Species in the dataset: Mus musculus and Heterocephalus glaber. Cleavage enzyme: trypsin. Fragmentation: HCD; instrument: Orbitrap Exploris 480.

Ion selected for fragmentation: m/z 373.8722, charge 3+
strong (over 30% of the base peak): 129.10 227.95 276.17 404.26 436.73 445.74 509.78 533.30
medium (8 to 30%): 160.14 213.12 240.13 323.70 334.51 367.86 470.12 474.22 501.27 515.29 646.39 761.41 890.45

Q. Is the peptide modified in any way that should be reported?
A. Yes, list deamidation on N4.

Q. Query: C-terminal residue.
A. Arginine, i.e. R.

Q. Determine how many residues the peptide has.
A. Residues: 9.

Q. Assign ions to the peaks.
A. y2 276.17, y3 404.26, y4 533.30, y5 646.39, y5++ 323.70, y6 761.41, y7 890.45, y7++ 445.74, y8++ 509.78, b4 474.22, y4-H2O 515.29, y7-H2O++ 436.73, b2-NH3 213.12, precursor-H2O+++ 367.86

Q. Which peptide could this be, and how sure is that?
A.
1) TKEN[Deamidated]LEKTR (99%)

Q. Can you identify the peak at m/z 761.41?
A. The peak at m/z 761.41 is assigned to y6, which represents the last 6 residues (NLEKTR), charge 1+.